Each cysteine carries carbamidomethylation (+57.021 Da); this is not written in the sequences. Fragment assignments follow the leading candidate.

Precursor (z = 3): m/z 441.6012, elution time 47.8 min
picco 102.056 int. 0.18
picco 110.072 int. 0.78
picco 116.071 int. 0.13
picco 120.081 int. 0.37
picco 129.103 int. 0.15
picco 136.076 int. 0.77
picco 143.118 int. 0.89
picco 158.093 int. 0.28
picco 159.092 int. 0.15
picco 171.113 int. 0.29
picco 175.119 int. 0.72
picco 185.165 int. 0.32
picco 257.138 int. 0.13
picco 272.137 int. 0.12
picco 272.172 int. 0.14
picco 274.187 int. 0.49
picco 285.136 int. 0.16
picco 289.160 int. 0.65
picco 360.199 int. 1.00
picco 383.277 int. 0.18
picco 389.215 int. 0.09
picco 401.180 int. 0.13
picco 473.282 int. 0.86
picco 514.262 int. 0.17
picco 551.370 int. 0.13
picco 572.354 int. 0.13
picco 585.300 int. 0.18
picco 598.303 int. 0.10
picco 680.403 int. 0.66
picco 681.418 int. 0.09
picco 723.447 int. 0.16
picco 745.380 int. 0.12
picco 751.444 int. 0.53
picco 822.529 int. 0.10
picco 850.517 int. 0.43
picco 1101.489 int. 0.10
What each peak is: 102.056 -> imm. E | 143.118 -> int AV-CO | 158.093 -> y1-NH3 | 171.113 -> int AV | 175.119 -> y1 | 272.137 -> y3-NH3 | 289.160 -> y3 | 360.199 -> y4 | 383.277 -> b3 | 473.282 -> y5 | 551.370 -> b5 | 572.354 -> y6 | 680.403 -> b6 | 723.447 -> a7 | 751.444 -> b7 | 850.517 -> b8
ID: RLLPAEAVLAGGR, very strong
Monoisotopic mass: 1321.7830 Da
Cleavages seen: 8 of 12
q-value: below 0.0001
Residues whose order the peaks leave open: R1-L3, P4-A5
Probably co-isolated: REDLAYWDVR, charge 3, m/z 441.55; its peaks: 274.187 -> y2 | 389.215 -> y3 | 401.180 -> b3 | 514.262 -> b4 | 585.300 -> b5

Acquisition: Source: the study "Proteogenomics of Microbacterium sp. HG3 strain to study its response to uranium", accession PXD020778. The sample originates from Microbacterium sp. Experimental condition: strain: HG3. Enzyme used for proteolysis: trypsin. MS/MS acquired on Q Exactive HF.